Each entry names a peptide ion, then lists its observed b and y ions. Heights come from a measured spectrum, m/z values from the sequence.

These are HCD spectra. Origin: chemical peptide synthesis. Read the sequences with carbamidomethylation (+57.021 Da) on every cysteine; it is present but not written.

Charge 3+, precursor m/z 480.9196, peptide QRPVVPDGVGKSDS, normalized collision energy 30
106.050 3 (y1)
221.077 1 (y2)
241.148 2 (b4++)
285.167 4 (b2)
290.682 2 (b5++)
296.650 1 (y6++)
308.109 1 (y3)
339.208 3 (b6++)
382.220 1 (b3)
425.233 1 (b8++)
431.201 48 (y9++)
436.204 2 (y4)
480.735 2 (y10++)
481.288 100 (b4)
493.225 22 (y5)
580.357 63 (b5)
592.294 3 (y6)
649.315 16 (y7)
668.354 1 (b13++)
764.342 14 (y8)
792.436 2 (b7)
849.458 3 (b8)
861.395 14 (y9)

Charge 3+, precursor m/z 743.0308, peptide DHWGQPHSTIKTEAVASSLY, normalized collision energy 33
182.081 50 (y1)
253.093 100 (b2)
295.165 25 (y2)
382.197 2 (y3)
429.686 6 (b7++)
439.172 29 (b3)
496.194 6 (b4)
523.726 5 (b9++)
580.268 9 (b10++)
624.253 28 (b5)
644.315 5 (b11++)
694.839 5 (b12++)
759.360 5 (b13++)
794.879 10 (b14++)
839.415 3 (y8)
844.413 6 (b15++)
879.932 4 (b16++)
923.448 4 (b17++)
1159.528 7 (b10)

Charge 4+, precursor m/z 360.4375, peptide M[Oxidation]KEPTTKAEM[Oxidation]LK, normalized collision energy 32
147.113 53 (y1)
260.197 29 (y2)
276.138 25 (b2)
304.160 3 (y5++)
313.172 6 (y8+++)
345.523 13 (y9+++)
368.207 32 (y6++)
405.180 48 (b3)
407.232 27 (y3)
418.731 30 (y7++)
452.234 3 (b8++)
469.255 13 (y8++)
517.781 6 (y9++)
536.275 20 (y4)
607.312 100 (y5)
735.407 18 (y6)
836.455 7 (y7)

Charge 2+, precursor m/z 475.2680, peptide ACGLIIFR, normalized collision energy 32
175.119 9 (y1)
232.075 16 (b2)
274.681 1 (y4++)
289.096 15 (b3)
322.187 9 (y2)
331.223 1 (y5++)
402.181 3 (b4)
435.271 24 (y3)
439.749 3 (y7++)
515.265 1 (b5)
548.355 36 (y4)
661.440 13 (y5)
718.461 100 (y6)
878.492 3 (y7)

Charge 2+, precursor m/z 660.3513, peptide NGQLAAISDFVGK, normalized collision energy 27
147.113 2 (y1)
172.072 9 (b2)
204.134 18 (y2)
300.130 82 (b3)
303.203 7 (y3)
413.214 27 (b4)
450.271 9 (y4)
454.248 1 (y9++)
484.251 11 (b5)
510.790 1 (y10++)
555.289 10 (b6)
565.298 8 (y5)
574.819 3 (y11++)
652.330 45 (y6)
668.373 4 (b7)
755.405 1 (b8)
765.414 43 (y7)
836.451 75 (y8)
870.432 1 (b9)
907.488 100 (y9)
1017.500 1 (b10)
1020.572 62 (y10)
1116.568 1 (b11)
1148.631 2 (y11)
1205.652 1 (y12)

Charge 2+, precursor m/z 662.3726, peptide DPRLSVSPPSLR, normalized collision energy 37
175.119 23 (y1)
213.087 1 (b2)
288.203 1 (y2)
375.235 1 (y3)
556.333 1 (y10++)
569.341 2 (y5)
604.859 100 (y11++)
656.373 3 (y6)
755.441 1 (y7)
842.473 3 (y8)
955.557 4 (y9)

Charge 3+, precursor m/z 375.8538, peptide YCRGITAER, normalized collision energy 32
175.119 49 (y1)
188.103 1 (y3++)
238.627 2 (y4++)
240.605 6 (b3++)
304.162 14 (y2)
324.101 2 (b2)
375.199 37 (y3)
401.730 11 (y7++)
476.246 54 (y4)
480.202 7 (b3)
481.745 100 (y8++)
537.224 16 (b4)
589.330 3 (y5)
646.352 13 (y6)
650.308 5 (b5)
751.356 1 (b6)

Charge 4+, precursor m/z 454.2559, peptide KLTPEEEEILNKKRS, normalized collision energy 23
106.050 9 (y1)
220.647 1 (b4++)
242.186 10 (b2)
285.168 12 (b5++)
286.855 1 (y7+++)
316.696 2 (y5++)
329.870 3 (y8+++)
343.234 48 (b3)
349.690 5 (b6++)
372.884 7 (y9+++)
373.238 13 (y6++)
390.246 2 (y3)
414.211 1 (b7++)
415.898 8 (y10+++)
429.780 33 (y7++)
440.287 24 (b4)
491.263 28 (y12+++)
494.301 80 (y8++)
518.341 1 (y4)
524.946 8 (y13+++)
558.822 100 (y9++)
562.640 1 (y14+++)
569.329 36 (b5)
570.325 10 (b14+++)
623.344 81 (y10++)
632.384 2 (y5)
687.865 4 (y11++)
698.372 16 (b6)
736.391 2 (y12++)
745.468 1 (y6)
827.415 3 (b7)
956.457 1 (b8)

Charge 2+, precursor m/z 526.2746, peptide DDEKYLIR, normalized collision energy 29
175.119 24 (y1)
231.061 24 (b2)
288.203 15 (y2)
346.726 14 (y5++)
360.104 7 (b3)
401.287 35 (y3)
411.248 30 (y6++)
468.761 31 (y7++)
488.199 3 (b4)
564.350 100 (y4)
651.262 7 (b5)
692.445 36 (y5)
764.346 5 (b6)
821.488 15 (y6)
877.430 3 (b7)

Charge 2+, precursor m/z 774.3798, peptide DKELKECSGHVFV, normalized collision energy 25
244.129 10 (b2)
265.155 10 (y2)
364.223 4 (y3)
373.172 12 (b3)
486.256 12 (b4)
501.282 2 (y4)
558.303 3 (y5)
592.772 47 (b10++)
614.351 5 (b5)
642.306 100 (b11++)
645.336 3 (y6)
652.819 6 (y11++)
715.840 58 (b12++)
743.393 4 (b6)
805.366 6 (y7)
903.424 2 (b7)
934.409 10 (y8)
990.456 3 (b8)
1062.504 9 (y9)
1175.588 6 (y10)
1184.536 7 (b10)
1283.605 3 (b11)
1304.630 3 (y11)

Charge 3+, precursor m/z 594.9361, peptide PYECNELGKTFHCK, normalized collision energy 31
147.113 19 (y1)
261.123 28 (b2)
307.143 47 (y2)
346.663 4 (y5++)
390.166 17 (b3)
410.710 6 (y6++)
439.221 14 (y7++)
444.202 20 (y3)
495.763 15 (y8++)
550.197 8 (b4)
560.284 3 (y9++)
591.271 15 (y4)
596.769 3 (b10++)
617.306 9 (y10++)
664.240 10 (b5)
692.318 35 (y5)
697.321 34 (y11++)
738.832 10 (b12++)
761.842 84 (y12++)
793.282 23 (b6)
818.848 5 (b13++)
820.413 6 (y6)
843.374 100 (y13++)
877.435 49 (y7)
990.519 14 (y8)
1119.562 3 (y9)
1233.604 4 (y10)

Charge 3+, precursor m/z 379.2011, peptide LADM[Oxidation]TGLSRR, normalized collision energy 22
175.119 1 (y1)
185.128 10 (b2)
209.630 1 (y3++)
294.682 1 (y5++)
300.155 1 (b3)
345.206 2 (y6++)
418.252 1 (y3)
418.724 11 (y7++)
476.237 79 (y8++)
511.756 100 (y9++)
588.358 1 (y5)